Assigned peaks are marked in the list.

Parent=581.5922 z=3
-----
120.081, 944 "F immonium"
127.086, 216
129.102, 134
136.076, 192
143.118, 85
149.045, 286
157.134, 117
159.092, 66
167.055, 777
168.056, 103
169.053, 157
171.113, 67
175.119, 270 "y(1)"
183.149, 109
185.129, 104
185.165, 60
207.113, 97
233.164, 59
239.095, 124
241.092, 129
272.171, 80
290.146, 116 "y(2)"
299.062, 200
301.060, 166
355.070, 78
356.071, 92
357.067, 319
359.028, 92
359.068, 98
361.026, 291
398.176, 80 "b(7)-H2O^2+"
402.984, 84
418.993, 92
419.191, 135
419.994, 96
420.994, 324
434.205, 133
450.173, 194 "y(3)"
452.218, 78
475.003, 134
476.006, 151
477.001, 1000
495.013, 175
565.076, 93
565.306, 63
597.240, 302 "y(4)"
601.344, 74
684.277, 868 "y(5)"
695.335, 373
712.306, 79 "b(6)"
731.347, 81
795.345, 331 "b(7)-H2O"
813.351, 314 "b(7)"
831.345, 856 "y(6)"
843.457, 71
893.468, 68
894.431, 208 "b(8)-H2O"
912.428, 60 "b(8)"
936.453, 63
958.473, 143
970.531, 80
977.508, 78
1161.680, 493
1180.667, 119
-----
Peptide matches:
1. AAM(+15.99)H(+57.02)LDTVFSFC(+57.02)DR (40%)
2. AAM(+15.99)HLD(+57.02)TVFSFC(+57.02)DR (20%)
3. (+57.02)-AAM(+15.99)HLDTVFSFC(+57.02)DR (10%)

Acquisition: The biological source of the sample is Pseudomonas aeruginosa BWHPSA046. Lysate (1 mg/mL) incubated with CyC32yne 200 µM or DMSO overnight; click reaction with desthiobiotin-PEG3-azide; acetone precipitation; streptavidin enrichment; in-gel trypsin digestion; nanoLC-MS/MS on Q Exactive Plus (HCD). Sample conditions: strain: PAO1; material: total cell lysate; extract: streptavidin enrichment of desthiobiotin-clicked proteins. Protease: trypsin. The mass spectrometer used for acquisition was Q Exactive Plus. Fragment m/z values are singly charged equivalents where a charge could be assigned, and as recorded otherwise.